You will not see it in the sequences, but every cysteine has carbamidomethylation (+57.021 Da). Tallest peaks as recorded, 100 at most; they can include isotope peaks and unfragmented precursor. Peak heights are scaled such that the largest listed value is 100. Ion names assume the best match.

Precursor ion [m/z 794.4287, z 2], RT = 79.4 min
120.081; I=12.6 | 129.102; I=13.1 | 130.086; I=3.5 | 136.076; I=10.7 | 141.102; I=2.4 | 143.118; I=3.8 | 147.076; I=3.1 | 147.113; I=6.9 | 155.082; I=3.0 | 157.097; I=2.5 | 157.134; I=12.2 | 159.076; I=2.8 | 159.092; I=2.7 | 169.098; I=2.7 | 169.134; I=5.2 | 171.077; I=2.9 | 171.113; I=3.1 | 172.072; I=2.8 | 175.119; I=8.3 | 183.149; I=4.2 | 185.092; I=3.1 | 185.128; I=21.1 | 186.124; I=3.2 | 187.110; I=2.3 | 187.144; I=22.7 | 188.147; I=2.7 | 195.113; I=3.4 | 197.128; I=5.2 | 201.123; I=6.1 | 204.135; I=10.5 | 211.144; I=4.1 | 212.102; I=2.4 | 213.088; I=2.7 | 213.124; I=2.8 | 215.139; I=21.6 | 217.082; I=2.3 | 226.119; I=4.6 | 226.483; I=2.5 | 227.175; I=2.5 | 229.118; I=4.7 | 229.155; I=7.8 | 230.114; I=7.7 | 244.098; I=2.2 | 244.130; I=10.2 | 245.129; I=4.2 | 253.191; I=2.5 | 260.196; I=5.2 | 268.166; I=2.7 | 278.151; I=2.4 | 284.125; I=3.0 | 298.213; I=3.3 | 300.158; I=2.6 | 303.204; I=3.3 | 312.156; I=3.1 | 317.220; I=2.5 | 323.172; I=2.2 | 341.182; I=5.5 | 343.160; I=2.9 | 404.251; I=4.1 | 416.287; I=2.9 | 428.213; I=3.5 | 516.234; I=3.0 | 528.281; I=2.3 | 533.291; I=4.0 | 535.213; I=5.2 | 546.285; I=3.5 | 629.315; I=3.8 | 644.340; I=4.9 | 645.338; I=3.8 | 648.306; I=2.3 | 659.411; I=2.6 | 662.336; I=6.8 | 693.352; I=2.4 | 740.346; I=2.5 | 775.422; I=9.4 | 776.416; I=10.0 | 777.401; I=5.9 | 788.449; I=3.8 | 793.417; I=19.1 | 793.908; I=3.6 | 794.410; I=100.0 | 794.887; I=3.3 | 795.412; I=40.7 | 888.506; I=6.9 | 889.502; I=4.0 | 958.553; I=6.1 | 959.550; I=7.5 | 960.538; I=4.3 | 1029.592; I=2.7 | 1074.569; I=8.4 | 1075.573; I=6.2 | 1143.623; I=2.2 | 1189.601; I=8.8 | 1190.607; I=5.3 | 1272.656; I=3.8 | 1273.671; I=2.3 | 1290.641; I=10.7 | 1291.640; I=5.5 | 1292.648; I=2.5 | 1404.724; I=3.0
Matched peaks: 147.113 [y1 +K]; 204.135 [y2 +G]; 317.220 [y3 +L]; 404.251 [y4 +S]; 533.291 [y5 +E]; 662.336 [y6 +E]; 775.422 [y7 +I]; 888.506 [y8 +I]; 959.550 [y9 +A]; 1074.569 [y10 +N(deam)]; 1189.601 [y11 +D]; 1290.641 [y12 +T]; 185.128 [b2 +IA]; 298.213 [b3 +L]; 629.315 [b6 +TDN(deam)]; 129.102 [y1-H2O]; 130.086 [y1-NH3]; 186.124 [y2-H2O]; 187.110 [y2-NH3]; 157.134 [a2]; 300.158 [int N(deam)AI]; 889.502 [y8 M+1]; 1075.573 [y10 M+1]; 1190.607 [y11 M+1]; 1291.640 [y12 M+1]; 1292.648 [y12 M+2]
Peptide: IALTDN(deam)AIIEESLGK, 99%
Modifications: deamidation on N6; Error: +1.6 ppm; From protein: 60S ribosomal protein L7 (RPL7, A0ABP0B6Q7); Measured neutral mass: 1586.843 Da; Residues whose order the peaks leave open: I1-A2

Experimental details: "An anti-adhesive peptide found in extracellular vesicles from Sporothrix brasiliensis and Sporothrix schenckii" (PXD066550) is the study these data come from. This one is from Sporothrix sp. The proteins had been digested by trypsin. Instrument = Orbitrap Exploris 480; fragmentation = HCD.